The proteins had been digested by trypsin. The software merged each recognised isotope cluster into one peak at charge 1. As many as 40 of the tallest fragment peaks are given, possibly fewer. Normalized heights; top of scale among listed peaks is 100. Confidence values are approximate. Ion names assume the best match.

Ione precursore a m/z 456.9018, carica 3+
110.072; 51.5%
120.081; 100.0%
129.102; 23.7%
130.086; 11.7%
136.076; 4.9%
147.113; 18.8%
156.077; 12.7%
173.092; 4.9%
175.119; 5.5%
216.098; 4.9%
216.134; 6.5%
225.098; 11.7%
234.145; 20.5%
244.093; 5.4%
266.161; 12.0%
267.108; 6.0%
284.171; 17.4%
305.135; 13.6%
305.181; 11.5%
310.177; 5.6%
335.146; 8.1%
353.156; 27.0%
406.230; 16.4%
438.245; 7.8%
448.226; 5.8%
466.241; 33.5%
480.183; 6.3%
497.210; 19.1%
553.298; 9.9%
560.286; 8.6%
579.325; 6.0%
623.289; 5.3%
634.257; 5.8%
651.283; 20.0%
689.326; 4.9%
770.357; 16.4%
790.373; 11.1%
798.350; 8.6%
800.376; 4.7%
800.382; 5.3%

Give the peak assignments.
{"immonium H": 110.07, "immonium F": 120.08, "y1-H2O": 129.10, "y1-NH3": 130.09, "y1": 147.11, "int SQ": 216.10, "b2": 225.10, "y2-H2O": 266.16, "int EH": 267.11, "y2": 284.17, "b3-H2O": 335.15, "b3": 353.16, "a4": 438.25, "b4-H2O": 448.23, "b4": 466.24, "y4": 560.29, "b5": 579.33, "y5": 689.33, "y6": 790.37}

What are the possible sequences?
HSQLLTEFEHK
ID confidence: 99%

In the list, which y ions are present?
y1, y2, y4, y5 and y6.

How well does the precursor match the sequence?
With a calculated m/z of 456.9017, the error comes to +0.2 ppm.